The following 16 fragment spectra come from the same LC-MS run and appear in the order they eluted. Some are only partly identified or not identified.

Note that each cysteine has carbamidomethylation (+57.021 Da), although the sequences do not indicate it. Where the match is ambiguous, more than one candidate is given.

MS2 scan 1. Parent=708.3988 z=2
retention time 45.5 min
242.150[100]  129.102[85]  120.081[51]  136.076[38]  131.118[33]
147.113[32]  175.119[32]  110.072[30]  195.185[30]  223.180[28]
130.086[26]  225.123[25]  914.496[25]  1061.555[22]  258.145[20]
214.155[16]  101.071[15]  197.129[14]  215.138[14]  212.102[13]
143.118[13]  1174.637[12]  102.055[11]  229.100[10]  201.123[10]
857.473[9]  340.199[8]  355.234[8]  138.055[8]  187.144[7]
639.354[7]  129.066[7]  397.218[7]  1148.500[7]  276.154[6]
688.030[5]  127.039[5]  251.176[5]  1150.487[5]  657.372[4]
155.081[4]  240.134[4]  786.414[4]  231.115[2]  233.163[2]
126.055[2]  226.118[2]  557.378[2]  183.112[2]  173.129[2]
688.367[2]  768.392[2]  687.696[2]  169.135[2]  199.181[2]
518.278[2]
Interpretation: IQIFGPNKLEEK
Estimated confidence: low
Not ruled out: LQIFGPNKLEEK (low)
Peak assignments for the leading candidate: imm Q = 101.071; imm E = 102.055; imm F = 120.081; y1-18 = 129.102; y1-17 = 130.086; y1 = 147.113; int GP = 155.081; int PN = 212.102; a2 = 214.155; b2-17 = 225.123; b2 = 242.150; y2-18 = 258.145; y2 = 276.154; int PNK = 340.199; b3 = 355.234; int GPNK = 397.218; y4 = 518.278; b6-17 = 639.354; y7 = 857.473; y8 = 914.496; y9 = 1061.555; y10 = 1174.637

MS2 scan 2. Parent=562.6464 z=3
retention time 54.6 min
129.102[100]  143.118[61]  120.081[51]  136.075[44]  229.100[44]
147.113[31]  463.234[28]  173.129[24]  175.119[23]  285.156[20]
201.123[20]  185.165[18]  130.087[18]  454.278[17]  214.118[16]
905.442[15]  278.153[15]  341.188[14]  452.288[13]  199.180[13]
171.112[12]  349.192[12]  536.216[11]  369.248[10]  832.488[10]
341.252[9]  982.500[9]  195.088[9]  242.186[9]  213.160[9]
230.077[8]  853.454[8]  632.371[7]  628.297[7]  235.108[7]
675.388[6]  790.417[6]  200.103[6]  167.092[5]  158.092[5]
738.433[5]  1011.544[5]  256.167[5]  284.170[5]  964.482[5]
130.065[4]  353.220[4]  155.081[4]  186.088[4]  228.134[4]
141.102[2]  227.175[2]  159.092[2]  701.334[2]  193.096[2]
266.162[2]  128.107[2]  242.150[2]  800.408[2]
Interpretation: IKVLQAQDDIVNAMK
Estimated confidence: very high
Peak assignments: y1-18 = 129.102; y1-17 = 130.087; y1 = 147.113; b2 = 242.186; y2 = 278.153; b3 = 341.252; y3 = 349.192; y4 = 463.234; y6 = 675.388; y7 = 790.417; y8 = 905.442; b9 = 1011.544

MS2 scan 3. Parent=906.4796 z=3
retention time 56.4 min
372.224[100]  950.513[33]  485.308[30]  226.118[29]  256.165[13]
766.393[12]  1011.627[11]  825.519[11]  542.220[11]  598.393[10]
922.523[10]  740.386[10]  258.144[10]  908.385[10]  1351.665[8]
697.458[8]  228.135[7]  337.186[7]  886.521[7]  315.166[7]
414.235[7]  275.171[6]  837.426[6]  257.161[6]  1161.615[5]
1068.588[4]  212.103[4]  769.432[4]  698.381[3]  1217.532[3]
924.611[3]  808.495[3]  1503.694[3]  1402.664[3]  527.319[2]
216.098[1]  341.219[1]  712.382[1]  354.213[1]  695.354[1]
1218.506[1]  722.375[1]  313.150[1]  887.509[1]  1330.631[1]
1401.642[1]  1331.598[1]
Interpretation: AIAIM(ox)SHPIPNTNDSQSVQVILPQK
Estimated confidence: very high
Peak assignments: int PN = 212.103; int NT = 216.098; int PQ = 226.118; int VQ = 228.135; b3 = 256.165; y2-18 = 257.161; y2-17 = 258.144; y2 = 275.171; int PNT = 313.150; int QSV = 315.166; int QVI = 341.219; y3-18 = 354.213; y3 = 372.224; int SVQV = 414.235; y4 = 485.308; int PNTND = 542.220; y5 = 598.393; y6 = 697.458; y7-17 = 808.495; y7 = 825.519; b8 = 837.426; a9 = 922.523; b9 = 950.513; y9 = 1011.627; b11 = 1161.615

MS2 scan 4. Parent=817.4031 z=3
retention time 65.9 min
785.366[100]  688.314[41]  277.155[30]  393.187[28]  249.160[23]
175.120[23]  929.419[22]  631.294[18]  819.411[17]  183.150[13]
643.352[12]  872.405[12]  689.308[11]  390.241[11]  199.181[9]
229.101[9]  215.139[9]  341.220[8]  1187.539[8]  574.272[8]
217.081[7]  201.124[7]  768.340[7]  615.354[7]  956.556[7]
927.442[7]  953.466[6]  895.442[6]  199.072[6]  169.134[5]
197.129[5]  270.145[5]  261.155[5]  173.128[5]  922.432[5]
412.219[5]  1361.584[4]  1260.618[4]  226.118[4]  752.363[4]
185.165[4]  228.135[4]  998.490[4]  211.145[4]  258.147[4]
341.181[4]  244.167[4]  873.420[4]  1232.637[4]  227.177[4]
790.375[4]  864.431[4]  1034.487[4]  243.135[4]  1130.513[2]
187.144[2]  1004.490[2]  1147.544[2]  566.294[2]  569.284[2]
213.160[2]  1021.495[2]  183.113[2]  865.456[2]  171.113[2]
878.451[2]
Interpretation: YLILGESSLLSSGGGSGSPGGGGGGGGGR
Estimated confidence: high
Peak assignments: int LG = 171.113; int SL-28 = 173.128; y1 = 175.120; int SL-18 = 183.113; int ES-18 = 199.072; int LI-28 = 199.181; int SL = 201.124; int ES = 217.081; int LI = 227.177; a2 = 249.160; b2 = 277.155; b3 = 390.241; y11^2 = 393.187; y8 = 574.272; y9 = 631.294; y10 = 688.314; y11-17 = 768.340; y11 = 785.366; y12 = 872.405; y13 = 929.419; y19 = 1361.584

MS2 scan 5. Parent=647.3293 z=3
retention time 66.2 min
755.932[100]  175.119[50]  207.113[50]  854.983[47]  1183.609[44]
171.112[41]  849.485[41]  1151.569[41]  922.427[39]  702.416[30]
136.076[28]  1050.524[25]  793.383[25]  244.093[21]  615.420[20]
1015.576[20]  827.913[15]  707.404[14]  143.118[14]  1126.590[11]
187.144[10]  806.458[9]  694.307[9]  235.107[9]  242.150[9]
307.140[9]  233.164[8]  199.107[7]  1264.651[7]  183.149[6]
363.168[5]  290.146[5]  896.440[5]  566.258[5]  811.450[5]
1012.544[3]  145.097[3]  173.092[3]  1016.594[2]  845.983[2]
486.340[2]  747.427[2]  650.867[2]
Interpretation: ATIGADFLTKEVQFEDR
Estimated confidence: very high
Peak assignments: a2 = 145.097; b2 = 173.092; y1 = 175.119; int IGA = 242.150; int GAD = 244.093; y2 = 290.146; y4 = 566.258; y5 = 694.307; y6 = 793.383; y14^2 = 827.913; y7 = 922.427; y8 = 1050.524; y9 = 1151.569; y10 = 1264.651

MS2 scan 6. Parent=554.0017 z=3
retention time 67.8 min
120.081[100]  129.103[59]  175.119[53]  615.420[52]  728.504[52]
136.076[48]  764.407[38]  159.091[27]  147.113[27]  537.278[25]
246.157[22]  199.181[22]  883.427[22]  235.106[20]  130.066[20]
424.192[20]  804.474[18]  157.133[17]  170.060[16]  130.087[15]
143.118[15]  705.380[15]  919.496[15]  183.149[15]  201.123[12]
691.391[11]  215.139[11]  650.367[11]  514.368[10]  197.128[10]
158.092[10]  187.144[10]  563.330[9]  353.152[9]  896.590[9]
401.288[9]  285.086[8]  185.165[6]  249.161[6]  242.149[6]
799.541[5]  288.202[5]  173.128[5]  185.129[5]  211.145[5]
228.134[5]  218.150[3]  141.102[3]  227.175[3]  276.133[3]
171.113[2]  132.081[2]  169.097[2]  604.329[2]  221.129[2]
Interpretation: SQHALINPAITIILR
Estimated confidence: very high
Peak assignments: y1-17 = 158.092; y1 = 175.119; y2 = 288.202; b3 = 353.152; y3 = 401.288; b4 = 424.192; y4 = 514.368; b5 = 537.278; y5 = 615.420; b6 = 650.367; y6 = 728.504; b7 = 764.407; y7 = 799.541; y8 = 896.590

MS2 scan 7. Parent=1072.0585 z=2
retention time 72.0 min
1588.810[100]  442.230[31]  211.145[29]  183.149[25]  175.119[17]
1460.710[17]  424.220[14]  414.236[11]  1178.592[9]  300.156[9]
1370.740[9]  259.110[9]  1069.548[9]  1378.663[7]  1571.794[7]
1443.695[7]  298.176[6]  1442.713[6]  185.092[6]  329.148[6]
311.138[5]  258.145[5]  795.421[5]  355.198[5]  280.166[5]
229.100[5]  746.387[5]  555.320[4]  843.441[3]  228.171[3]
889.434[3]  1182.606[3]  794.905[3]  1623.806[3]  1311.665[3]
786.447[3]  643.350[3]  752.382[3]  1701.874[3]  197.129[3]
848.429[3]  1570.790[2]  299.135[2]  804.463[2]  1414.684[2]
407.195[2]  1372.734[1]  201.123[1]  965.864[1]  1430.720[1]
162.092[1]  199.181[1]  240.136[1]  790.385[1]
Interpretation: SGSPLIPLAEFREPEIMEK
Estimated confidence: high
Peak assignments: int PL-28 = 183.149; int SP = 185.092; int PL = 211.145; y2-18 = 258.145; int SPL-18 = 280.166; int SPL = 298.176; b4-18 = 311.138; b4 = 329.148; int GSPL = 355.198; y3 = 407.195; a5 = 414.236; b5-18 = 424.220; b5 = 442.230; b6 = 555.320; y6 = 746.387; y13^2 = 794.905; y9 = 1178.592; y11 = 1378.663; y13-18 = 1570.790; y13-17 = 1571.794; y13 = 1588.810; b15 = 1623.806; y14 = 1701.874

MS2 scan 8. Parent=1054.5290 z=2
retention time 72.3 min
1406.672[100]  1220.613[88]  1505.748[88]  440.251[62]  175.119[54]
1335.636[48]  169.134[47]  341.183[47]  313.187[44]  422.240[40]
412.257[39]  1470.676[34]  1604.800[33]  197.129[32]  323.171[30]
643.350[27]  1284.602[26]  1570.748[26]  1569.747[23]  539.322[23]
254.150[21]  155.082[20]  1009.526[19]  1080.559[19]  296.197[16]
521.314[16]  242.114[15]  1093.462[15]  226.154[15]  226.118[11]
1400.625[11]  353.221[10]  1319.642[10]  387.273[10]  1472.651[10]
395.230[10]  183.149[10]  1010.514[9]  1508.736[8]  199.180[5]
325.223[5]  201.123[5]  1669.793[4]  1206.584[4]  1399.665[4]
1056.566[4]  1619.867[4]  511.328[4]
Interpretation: VSGPVVVADGM(ox)AGAAMYELVR
Estimated confidence: high
Peak assignments: y1 = 175.119; b3-18 = 226.118; int SGP = 242.114; int GPV = 254.150; int PVV = 296.197; a4 = 313.187; b4-18 = 323.171; b4 = 341.183; int GPVV = 353.221; y3 = 387.273; a5 = 412.257; b5-18 = 422.240; b5 = 440.251; a6 = 511.328; b6-18 = 521.314; b6 = 539.322; y9 = 1009.526; b11-18 = 1010.514; y10 = 1080.559; y12-64 = 1220.613; y12 = 1284.602; y13-64 = 1335.636; y14-64 = 1406.672; y14 = 1470.676; y15-64 = 1505.748; y15 = 1569.747; y15 13C = 1570.748

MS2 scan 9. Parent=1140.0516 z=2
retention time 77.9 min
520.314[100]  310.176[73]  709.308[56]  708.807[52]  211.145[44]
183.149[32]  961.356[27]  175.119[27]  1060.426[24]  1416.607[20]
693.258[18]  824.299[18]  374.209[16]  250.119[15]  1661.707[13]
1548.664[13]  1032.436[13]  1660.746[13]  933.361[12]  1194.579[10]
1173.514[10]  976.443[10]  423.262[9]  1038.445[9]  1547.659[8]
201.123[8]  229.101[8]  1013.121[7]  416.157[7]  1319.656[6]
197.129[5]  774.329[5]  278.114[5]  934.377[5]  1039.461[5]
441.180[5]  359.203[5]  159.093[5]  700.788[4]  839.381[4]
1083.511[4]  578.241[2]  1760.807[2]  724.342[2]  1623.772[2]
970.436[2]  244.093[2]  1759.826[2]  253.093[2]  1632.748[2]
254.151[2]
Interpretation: NYYHDMHVIQDMLVPLYK
Estimated confidence: very high
Peak assignments: int PL-28 = 183.149; int VP = 197.129; int PL = 211.145; int QD = 244.093; a2 = 250.119; int HD = 253.093; b2 = 278.114; y2 = 310.176; int PLY = 374.209; int YHD = 416.157; y3 = 423.262; b3 = 441.180; y4 = 520.314; b4 = 578.241; b5 = 693.258; b11^2 = 708.807; b11^2 13C = 709.308; b12^2 = 774.329; b6 = 824.299; b7 = 961.356; a8 = 1032.436; b8 = 1060.426; b9 = 1173.514; b11 = 1416.607; b12 = 1547.659; b12 13C = 1548.664; b13 = 1660.746; b14 = 1759.826

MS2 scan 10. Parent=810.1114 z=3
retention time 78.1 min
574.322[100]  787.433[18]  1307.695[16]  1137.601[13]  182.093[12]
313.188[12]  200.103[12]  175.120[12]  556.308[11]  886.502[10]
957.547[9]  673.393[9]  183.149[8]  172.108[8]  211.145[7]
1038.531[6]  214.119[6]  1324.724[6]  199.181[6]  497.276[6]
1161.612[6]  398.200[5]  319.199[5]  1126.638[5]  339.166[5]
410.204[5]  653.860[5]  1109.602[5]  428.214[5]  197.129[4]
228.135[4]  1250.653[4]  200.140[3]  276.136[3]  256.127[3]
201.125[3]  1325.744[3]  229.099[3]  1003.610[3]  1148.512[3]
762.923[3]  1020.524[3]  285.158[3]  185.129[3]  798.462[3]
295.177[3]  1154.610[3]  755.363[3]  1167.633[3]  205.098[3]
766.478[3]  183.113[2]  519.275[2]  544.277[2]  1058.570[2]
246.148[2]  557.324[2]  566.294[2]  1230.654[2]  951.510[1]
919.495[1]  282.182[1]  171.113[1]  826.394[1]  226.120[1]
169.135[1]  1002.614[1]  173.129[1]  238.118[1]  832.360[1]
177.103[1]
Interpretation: QAIVDGLRDSVLGFAVNVPGTTAK
Estimated confidence: very high
Peak assignments: int VP-28 = 169.135; int GL = 171.113; a2 = 172.108; int GF-28 = 177.103; b2-18 = 182.093; int AI = 185.129; int VP = 197.129; b2 = 200.103; y2-18 = 200.140; y2-17 = 201.125; int GF = 205.098; int VN = 214.119; int PGT-18 = 238.118; int PGT = 256.127; int GFA = 276.136; int AVN = 285.158; b3-18 = 295.177; b3 = 313.188; y3 = 319.199; int PGTTA = 428.214; b10-18^2 = 519.275; y6-18 = 556.308; b6-18 = 566.294; y6 = 574.322; b13-18^2 = 653.860; y7 = 673.393; b15-18^2 = 762.923; y8 = 787.433; y9 = 886.502; b18-17^2 = 919.495; y19^2 = 951.510; y10 = 957.547; b10-17 = 1038.531; y21^2 = 1058.570; b11-17 = 1137.601; b11 = 1154.610; y12 = 1161.612; b12-17 = 1250.653; b13-17 = 1307.695; b13 = 1324.724

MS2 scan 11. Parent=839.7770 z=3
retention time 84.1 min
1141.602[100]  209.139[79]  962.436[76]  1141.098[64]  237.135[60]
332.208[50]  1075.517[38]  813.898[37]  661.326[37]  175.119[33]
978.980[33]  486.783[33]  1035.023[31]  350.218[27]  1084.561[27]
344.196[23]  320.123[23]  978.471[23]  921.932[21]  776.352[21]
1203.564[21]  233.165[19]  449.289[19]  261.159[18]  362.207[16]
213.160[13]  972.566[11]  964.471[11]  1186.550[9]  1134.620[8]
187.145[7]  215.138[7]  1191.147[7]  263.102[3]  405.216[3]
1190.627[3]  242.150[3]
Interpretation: HVLVILTDMSSYADALREVSAAR
Estimated confidence: high
Peak assignments: y1 = 175.119; int LT-28 = 187.145; a2 = 209.139; int VL = 213.160; int LT = 215.138; b2 = 237.135; b3-18 = 332.208; b3 = 350.218; b4 = 449.289; y9^2 = 486.783; y15^2 = 813.898; y17^2 = 921.932; y9 = 972.566; y18^2 = 978.471; y18^2 13C = 978.980; y19^2 = 1035.023; y20^2 = 1084.561; y21^2 = 1141.098; y11-17 = 1141.602; y22^2 = 1190.627
Likely co-fragmented peptide: IFTLQIWDTAGQER (2+, m/z 839.44): b2 = 261.159; b3 = 362.207; y6 = 661.326; y7 = 776.352; y8 = 962.436; y9 = 1075.517

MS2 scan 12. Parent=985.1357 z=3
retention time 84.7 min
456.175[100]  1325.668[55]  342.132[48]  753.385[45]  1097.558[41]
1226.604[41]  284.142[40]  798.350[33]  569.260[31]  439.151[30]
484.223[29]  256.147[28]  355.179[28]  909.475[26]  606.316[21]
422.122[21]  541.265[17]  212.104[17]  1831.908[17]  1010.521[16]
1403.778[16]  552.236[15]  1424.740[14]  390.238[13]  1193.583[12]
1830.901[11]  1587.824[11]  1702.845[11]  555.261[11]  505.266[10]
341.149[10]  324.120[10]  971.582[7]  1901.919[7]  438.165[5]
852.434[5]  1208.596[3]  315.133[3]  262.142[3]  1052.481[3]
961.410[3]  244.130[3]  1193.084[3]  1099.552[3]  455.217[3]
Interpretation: NPEDIPWAEAGADYVVESTGVFTDKDK
Estimated confidence: high
Peak assignments: b2 = 212.104; y2-18 = 244.130; int PW-28 = 256.147; y2 = 262.142; int PW = 284.142; int AGAD = 315.133; b3-17 = 324.120; b3 = 341.149; int PED = 342.132; int PWA = 355.179; y3 = 390.238; b4-18 = 438.165; b4-17 = 439.151; int PEDI = 455.217; b4 = 456.175; int PWAE = 484.223; y4 = 505.266; a5 = 541.265; b5-17 = 552.236; int PWAEA = 555.261; b5 = 569.260; y5 = 606.316; y6 = 753.385; y8 = 909.475; y9 = 1010.521; b9 = 1052.481; y10 = 1097.558; y22^2 = 1193.084; y11-18 = 1208.596; y11 = 1226.604; y12 = 1325.668; y13 = 1424.740; y14 = 1587.824; y15 = 1702.845; y17 = 1830.901; y17 13C = 1831.908; y18 = 1901.919

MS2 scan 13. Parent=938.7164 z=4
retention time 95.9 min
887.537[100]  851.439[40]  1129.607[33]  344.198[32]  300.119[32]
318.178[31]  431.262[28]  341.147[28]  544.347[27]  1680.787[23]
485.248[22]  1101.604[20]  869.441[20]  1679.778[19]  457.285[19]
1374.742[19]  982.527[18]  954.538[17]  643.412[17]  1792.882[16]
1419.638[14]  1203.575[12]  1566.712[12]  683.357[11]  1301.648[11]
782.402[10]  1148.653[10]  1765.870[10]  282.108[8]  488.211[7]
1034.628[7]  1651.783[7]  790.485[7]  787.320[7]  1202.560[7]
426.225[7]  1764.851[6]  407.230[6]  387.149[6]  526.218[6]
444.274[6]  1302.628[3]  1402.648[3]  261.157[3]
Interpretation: SFENLNNWREEFLIQASPSDPENFPFVLIGNK
Estimated confidence: high
Peak assignments: y2 = 261.157; int PSD-18 = 282.108; int PSD = 300.119; y3 = 318.178; int PEN = 341.147; int PFV = 344.198; y4 = 431.262; y8^2 = 444.274; int PFVL = 457.285; int PSDPE = 526.218; y5 = 544.347; y6 = 643.412; y7 = 790.485; y8 = 887.537; y10 = 1148.653; b22^2 = 1302.628; y12 = 1374.742; b11 = 1419.638; b12 = 1566.712; a13 = 1651.783; b13 = 1679.778; b13 13C = 1680.787; b14 = 1792.882

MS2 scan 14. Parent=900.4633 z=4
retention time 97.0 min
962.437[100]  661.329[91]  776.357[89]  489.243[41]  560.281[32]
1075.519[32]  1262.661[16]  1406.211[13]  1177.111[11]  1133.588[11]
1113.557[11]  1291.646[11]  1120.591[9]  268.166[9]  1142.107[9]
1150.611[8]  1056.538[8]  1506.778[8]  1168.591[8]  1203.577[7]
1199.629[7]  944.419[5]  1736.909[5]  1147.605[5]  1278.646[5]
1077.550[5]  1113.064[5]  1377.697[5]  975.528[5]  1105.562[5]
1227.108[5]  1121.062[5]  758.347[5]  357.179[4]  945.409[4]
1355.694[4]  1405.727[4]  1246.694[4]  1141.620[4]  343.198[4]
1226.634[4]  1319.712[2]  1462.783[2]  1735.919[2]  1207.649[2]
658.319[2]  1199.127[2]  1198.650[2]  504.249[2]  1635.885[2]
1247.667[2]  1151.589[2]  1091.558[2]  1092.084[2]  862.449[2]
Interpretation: ATIGADFLTKEVQFEDRLFTLQIWDTAGQER
Estimated confidence: high
Peak assignments: b3-18 = 268.166; b4 = 343.198; int EVQ = 357.179; y4 = 489.243; int EVQF = 504.249; y5 = 560.281; b7-18 = 658.319; y6 = 661.329; y7-18 = 758.347; y7 = 776.357; y8-18 = 944.419; y8-17 = 945.409; y8 = 962.437; b28^3 = 1056.538; y9 = 1075.519; b19^2 = 1091.558; y18^2 = 1113.064; y18^2 13C = 1113.557; b20-17^2 = 1133.588; b20^2 = 1142.107; b11 = 1147.605; y19-17^2 = 1168.591; b21^2 = 1198.650; y10 = 1203.577; y20^2 = 1226.634; b22^2 = 1262.661; y23^2 = 1405.727

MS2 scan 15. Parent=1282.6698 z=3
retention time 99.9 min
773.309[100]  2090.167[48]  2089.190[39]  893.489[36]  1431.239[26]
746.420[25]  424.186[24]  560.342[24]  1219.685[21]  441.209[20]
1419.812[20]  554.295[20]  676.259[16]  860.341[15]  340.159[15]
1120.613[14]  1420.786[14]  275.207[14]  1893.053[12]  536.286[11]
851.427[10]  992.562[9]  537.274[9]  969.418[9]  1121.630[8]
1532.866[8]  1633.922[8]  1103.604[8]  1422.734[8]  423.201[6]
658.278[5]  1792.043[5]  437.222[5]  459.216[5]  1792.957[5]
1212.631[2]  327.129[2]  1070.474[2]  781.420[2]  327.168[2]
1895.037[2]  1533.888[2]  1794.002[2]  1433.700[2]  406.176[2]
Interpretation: NGSVTIVGAVSPPGGDFSDPVTSATLSIVQVFWGLDKK
Estimated confidence: high
Peak assignments: y2 = 275.207; int PGGD = 327.129; b4-18 = 340.159; int PPGGD = 424.186; b5-18 = 441.209; b5 = 459.216; b6-18 = 554.295; y5 = 560.342; y6 = 746.420; b9-18 = 781.420; y7 = 893.489; y8 = 992.562; y9-17 = 1103.604; y9 = 1120.613; y10 = 1219.685; y12 = 1419.812; y27-17^2 = 1422.734; y27^2 = 1431.239; y13 = 1532.866; y14 = 1633.922; y17 = 1893.053; y19 = 2089.190

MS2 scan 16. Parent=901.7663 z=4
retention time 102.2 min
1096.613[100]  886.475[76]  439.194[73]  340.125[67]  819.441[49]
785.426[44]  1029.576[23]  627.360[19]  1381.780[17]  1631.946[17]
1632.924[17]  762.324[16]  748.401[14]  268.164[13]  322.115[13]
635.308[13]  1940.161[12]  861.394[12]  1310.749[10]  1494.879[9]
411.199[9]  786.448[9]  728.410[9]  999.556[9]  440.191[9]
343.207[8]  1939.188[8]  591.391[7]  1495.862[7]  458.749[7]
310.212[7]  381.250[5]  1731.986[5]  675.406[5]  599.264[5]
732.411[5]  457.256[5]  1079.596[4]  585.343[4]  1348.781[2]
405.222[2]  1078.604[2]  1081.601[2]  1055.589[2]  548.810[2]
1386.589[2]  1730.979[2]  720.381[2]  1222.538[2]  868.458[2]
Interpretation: DSHVPVLAPLPIGFAVFIVHLATIPITGTGINPAR
Estimated confidence: very high
Peak assignments: int PIG = 268.164; int PVL = 310.212; b3-18 = 322.115; b3 = 340.125; y3 = 343.207; int PVLA = 381.250; a4 = 411.199; b4 = 439.194; y4 = 457.256; b9^2 = 458.749; y11^2 = 548.810; int PIGFAV = 585.343; int PVLAPL = 591.391; y6 = 627.360; b6 = 635.308; y7 = 728.410; b7 = 748.401; y8 = 785.426; b8 = 819.441; y9-18 = 868.458; y9 = 886.475; y10 = 999.556; b10 = 1029.576; b20^2 = 1055.589; y11-18 = 1078.604; y11-17 = 1079.596; y11 = 1096.613; y13 = 1310.749; y14 = 1381.780; y15 = 1494.879; y16 = 1631.946; y17 = 1730.979

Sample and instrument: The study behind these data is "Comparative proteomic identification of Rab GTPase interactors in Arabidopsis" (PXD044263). Sample: Arabidopsis thaliana. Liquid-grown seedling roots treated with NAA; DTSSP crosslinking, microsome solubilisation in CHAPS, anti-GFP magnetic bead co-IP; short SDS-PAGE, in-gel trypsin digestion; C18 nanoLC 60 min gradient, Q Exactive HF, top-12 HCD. The peptides come from proteins digested with trypsin.